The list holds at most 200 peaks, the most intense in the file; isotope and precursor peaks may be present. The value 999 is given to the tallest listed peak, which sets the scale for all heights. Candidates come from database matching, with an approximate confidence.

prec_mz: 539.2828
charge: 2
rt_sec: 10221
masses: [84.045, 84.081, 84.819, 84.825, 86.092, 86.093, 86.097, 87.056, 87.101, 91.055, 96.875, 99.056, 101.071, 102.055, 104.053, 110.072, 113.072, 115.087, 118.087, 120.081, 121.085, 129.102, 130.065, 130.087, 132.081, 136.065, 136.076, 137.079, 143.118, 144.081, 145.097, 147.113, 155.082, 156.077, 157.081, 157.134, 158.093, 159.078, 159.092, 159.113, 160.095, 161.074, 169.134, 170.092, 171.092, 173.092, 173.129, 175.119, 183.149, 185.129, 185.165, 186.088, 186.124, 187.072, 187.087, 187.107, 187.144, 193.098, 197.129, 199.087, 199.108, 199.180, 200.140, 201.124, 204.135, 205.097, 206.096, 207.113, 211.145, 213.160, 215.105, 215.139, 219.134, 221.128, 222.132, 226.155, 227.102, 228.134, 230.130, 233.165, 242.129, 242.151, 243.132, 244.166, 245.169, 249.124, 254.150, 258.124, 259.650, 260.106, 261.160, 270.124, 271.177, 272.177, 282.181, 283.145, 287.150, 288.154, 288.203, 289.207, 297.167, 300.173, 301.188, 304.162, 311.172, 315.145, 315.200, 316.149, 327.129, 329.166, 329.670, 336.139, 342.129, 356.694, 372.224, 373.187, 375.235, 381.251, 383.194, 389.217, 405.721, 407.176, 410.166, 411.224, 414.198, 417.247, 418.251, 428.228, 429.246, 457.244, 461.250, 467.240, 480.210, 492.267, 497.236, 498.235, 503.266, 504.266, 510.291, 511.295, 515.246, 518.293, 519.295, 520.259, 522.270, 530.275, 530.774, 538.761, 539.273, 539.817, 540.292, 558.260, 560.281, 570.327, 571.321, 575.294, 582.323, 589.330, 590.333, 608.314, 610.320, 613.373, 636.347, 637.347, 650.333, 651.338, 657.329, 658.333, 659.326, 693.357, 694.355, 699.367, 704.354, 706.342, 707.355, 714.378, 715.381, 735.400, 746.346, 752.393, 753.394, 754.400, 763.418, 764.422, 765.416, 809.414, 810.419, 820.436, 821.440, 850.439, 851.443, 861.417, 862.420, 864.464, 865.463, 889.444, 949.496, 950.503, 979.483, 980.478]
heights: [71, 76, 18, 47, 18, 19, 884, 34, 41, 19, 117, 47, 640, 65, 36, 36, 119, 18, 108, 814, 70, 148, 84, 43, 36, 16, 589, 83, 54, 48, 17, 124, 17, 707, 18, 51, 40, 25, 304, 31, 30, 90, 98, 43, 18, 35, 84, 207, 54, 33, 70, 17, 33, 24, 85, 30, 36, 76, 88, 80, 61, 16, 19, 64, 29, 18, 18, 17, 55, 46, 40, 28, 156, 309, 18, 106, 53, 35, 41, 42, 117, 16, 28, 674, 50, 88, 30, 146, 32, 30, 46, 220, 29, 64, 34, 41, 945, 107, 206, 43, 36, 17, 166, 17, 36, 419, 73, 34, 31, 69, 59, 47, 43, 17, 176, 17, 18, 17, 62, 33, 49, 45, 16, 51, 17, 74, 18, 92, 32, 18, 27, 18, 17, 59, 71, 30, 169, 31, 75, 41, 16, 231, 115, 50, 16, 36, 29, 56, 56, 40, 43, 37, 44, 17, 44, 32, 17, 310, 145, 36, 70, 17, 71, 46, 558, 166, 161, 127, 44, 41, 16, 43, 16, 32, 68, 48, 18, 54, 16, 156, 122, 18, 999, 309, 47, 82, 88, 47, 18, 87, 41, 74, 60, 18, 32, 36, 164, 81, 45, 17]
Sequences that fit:
- [Carbamidomethyl]-AWLFMGAPK (85%)
- something else (15%)
Modifications: carbamidomethylation on the N-terminus
Precursor error: +3.1 ppm
Cleavages seen: 8 of 8
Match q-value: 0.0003
Residues whose order the peaks leave open: none
Peak labels:
84.081	K-NH3 immonium
86.097	L/I immonium
87.101	L/I immonium isotope
101.071	a1
104.053	M immonium
120.081	F immonium
121.085	F immonium isotope
129.102	y1-H2O
130.087	y1-NH3
147.113	y1
159.092	W immonium
160.095	W immonium isotope
226.155	y2-H2O
233.165	int LF-CO
244.166	y2
245.169	y2 isotope
260.106	int MGA
261.160	int LF
272.177	int WL-CO
287.150	a2
288.154	a2 isotope
300.173	int WL
315.145	b2
315.200	y3
316.149	b2 isotope
336.139	int FMG
372.224	y4
407.176	int FMGA
428.228	b3
503.266	y5
504.266	y5 isotope
530.275	prec-H2O(2+)
530.774	prec-H2O(2+) isotope
575.294	b4
650.333	y6
651.338	y6 isotope
706.342	b5
763.418	y7
764.422	y7 isotope
949.496	y8
950.503	y8 isotope

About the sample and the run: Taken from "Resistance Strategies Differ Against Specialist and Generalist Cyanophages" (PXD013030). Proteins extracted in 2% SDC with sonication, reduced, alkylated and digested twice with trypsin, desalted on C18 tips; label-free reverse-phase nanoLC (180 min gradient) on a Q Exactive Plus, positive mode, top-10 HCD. The sample: organism: Synechococcus; treatment: cyanophage infection. Protease used: trypsin. The technique used to fragment the peptides was HCD.